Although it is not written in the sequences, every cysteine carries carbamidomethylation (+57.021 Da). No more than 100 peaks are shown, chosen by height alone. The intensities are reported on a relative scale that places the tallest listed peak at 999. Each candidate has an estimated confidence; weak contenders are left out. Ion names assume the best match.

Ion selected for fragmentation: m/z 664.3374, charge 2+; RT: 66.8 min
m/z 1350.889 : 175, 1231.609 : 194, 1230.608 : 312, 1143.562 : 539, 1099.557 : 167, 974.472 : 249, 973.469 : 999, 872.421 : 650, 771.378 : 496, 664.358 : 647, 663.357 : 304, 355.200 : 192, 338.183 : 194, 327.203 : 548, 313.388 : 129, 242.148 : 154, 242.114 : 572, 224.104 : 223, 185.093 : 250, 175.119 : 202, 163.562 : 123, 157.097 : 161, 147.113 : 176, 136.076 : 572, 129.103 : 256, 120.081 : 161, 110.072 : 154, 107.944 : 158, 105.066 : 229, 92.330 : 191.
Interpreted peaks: 973.469 [y8], 872.421 [y7], 136.076 [Y immonium], 242.114 [b3], 327.203 [a4], 1143.562 [y10], 771.378 [y6], 1230.608 [y11], 185.093 [b2], 974.472 [y8 isotope], 224.104 [b3-H2O], 175.119 [y1], 1231.609 [y11 isotope], 355.200 [b4], 157.097 [a2], 120.081 [F immonium]
Candidate peptides:
  PSGITTGYQTFR 0.99
Mods: none
Calculated mass: 1326.6568 Da
Precursor error: +2.6 ppm
Matched intensity: 67%
Bond coverage: 7 of 11
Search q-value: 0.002
Source protein: Beta-1,4-galactosyltransferase 7 (B4galt7, Q8R087)
Residues: 245-256

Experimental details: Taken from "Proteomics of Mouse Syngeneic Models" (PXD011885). Species of origin: Mus musculus. Sample details: strain: RENCA; tumor type: renal cancer; extract: membrane-enriched fraction. Digest: trypsin. Instrument and fragmentation method: Q Exactive, HCD.